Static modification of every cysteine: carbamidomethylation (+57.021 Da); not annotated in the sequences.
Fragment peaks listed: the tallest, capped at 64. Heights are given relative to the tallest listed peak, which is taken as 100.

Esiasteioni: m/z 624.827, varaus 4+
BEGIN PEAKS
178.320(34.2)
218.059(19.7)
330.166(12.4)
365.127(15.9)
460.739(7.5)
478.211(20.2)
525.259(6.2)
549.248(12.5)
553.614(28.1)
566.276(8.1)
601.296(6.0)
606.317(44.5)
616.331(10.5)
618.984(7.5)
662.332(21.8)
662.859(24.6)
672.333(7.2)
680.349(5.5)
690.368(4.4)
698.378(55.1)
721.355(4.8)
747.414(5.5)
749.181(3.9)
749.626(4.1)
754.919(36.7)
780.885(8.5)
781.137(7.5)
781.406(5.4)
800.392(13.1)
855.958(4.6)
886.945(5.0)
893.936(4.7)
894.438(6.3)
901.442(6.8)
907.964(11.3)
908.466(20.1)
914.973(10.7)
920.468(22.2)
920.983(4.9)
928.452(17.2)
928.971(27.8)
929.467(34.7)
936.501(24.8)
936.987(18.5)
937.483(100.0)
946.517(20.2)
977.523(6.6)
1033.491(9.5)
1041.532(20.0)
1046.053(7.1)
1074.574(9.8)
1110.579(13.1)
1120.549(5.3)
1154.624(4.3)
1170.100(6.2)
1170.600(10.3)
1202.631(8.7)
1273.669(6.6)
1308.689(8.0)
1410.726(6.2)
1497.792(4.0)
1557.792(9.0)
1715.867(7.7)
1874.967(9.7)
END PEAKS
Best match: PYEHILVAVDLTEECDPVIKR
Certainty: 90%
Mods: only the fixed ones
Theoretical neutral mass: 2495.2730 Da
Explained intensity: 9%
Bonds covered: 8 of 20
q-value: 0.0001
Neutral mass: 2495.279 Da
Stretches of unproven order: P1-Y2, L6-D10, L11-E13, E14-C15, D16-K20
Explained peaks: {"z11++": 672.333, "y11++": 680.349, "c15++": 893.936, "c15++ isotope": 894.438, "z16++": 920.983, "z17++": 977.523, "z18++": 1046.053, "z19++": 1110.579, "c10": 1154.624, "c20++": 1170.100, "c20++ isotope": 1170.600, "c13": 1497.792}

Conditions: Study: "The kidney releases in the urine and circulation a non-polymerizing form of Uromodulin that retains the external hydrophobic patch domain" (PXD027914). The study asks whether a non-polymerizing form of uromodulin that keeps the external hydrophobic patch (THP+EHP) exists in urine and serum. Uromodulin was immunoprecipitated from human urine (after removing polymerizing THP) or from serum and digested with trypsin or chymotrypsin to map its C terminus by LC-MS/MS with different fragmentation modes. Conditions of this sample: organism: Homo sapiens; method: Orbitrap Fusion Lumos, trypsin digest, EThcD. The protease used was trypsin. Fragmentation | EThcD.